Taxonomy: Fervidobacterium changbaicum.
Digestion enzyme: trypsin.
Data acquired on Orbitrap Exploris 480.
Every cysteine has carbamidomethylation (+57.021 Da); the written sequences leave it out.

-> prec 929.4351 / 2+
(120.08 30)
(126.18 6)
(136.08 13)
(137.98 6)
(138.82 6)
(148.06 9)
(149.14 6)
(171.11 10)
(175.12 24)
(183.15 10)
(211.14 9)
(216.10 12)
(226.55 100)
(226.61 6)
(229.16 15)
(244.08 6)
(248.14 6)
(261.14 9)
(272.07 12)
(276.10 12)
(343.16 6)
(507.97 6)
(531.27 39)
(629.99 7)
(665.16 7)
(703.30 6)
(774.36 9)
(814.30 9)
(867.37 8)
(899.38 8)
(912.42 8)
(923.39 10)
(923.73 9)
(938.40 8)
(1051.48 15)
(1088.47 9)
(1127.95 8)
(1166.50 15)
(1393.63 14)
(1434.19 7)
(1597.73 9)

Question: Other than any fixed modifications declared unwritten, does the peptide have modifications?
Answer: No modification to report.

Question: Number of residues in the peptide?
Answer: 17 amino acid residues.

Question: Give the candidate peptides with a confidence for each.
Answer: SQEQEGAHAIDLNFGIE (prob. 99%)

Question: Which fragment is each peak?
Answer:
Imm-F	120.08
y1	148.06
b2	216.10
y2	261.14
internal DLN	343.16
b8	867.37
b9	938.40
b10	1051.48
b11	1166.50
b13	1393.63
b15	1597.73